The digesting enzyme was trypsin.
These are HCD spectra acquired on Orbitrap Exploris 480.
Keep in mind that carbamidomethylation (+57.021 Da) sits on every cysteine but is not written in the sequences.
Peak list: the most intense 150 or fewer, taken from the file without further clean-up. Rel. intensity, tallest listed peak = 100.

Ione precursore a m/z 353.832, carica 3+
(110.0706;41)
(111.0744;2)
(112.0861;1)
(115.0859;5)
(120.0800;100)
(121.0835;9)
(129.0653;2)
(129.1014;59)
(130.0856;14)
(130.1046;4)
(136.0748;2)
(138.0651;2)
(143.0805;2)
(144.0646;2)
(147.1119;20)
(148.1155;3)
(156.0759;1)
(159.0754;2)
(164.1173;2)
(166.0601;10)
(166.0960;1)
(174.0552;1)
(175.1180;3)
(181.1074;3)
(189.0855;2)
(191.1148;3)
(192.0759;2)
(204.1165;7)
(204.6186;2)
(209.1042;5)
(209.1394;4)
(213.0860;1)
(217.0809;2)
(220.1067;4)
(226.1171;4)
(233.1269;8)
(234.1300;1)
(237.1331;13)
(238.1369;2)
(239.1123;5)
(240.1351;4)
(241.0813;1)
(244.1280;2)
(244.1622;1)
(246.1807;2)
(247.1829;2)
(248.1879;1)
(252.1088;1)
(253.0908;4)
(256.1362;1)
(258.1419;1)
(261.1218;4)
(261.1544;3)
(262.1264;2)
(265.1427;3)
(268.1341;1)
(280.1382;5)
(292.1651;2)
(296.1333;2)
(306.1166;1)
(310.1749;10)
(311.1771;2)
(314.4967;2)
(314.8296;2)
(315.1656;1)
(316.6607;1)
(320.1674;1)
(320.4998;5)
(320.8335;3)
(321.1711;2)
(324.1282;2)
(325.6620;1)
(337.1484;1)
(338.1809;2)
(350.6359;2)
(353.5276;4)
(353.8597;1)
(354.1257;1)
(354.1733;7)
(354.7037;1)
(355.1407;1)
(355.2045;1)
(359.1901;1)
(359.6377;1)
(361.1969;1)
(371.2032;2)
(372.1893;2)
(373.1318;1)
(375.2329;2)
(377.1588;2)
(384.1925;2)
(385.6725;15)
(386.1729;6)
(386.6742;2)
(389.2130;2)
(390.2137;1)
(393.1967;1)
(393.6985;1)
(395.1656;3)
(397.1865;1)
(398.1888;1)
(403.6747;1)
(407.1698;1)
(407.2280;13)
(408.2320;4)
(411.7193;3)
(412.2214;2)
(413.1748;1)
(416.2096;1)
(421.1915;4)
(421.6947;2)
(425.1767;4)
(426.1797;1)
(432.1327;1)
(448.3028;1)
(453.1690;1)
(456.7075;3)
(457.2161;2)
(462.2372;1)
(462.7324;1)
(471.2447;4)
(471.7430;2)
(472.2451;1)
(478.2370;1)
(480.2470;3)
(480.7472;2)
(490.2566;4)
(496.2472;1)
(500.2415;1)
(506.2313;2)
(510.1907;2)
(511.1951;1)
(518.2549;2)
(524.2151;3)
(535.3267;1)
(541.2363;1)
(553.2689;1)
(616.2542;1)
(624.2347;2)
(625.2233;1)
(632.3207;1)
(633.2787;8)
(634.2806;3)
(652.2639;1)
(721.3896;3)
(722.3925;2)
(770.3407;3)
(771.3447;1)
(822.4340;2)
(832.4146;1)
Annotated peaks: y1 +K at 147.1119, y2 +N at 261.1544, y3 +Q at 389.2130, y4 +E at 518.2549, y5 +D at 633.2787, y6 +H at 770.3407, y6^2+ at 385.6725, y7^2+ +A at 421.1915, y8^2+ +A at 456.7075, y1-18 at 129.1014, y1-17 at 130.0856, y2-17 at 244.1280, y3-18 at 371.2032, y3-17 at 372.1893, y4-18 at 500.2415, y5-17 at 616.2542, y6-17^2+ at 377.1588, a2 at 191.1148, int AA-28 at 115.0859, int AA at 143.0805, int AH-28 at 181.1074, int AH at 209.1042, int HD at 253.0908, int AAH at 280.1382, int AHD at 324.1282, int DEQ at 373.1318, int AAHD at 395.1656, int AHDE at 453.1690, int HDEQ at 510.1907, imm. H at 110.0706, imm. F at 120.0800, imm. H isotope at 111.0744, imm. F isotope at 121.0835, y1-18 isotope at 130.1046, y1 isotope at 148.1155, y6^2+ isotope at 386.1729, y6^2+ 2nd isotope at 386.6742, y7^2+ isotope at 421.6947, int HDEQ isotope at 511.1951, y5 isotope at 634.2806, y6 isotope at 771.3447
Match: FAAHDEQNK (confidence 99%)
Intensity explained: 58%; Cleavages seen: 8 of 8; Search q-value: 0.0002; Measured neutral mass: 1058.474 Da; Residues the ladder does not order: none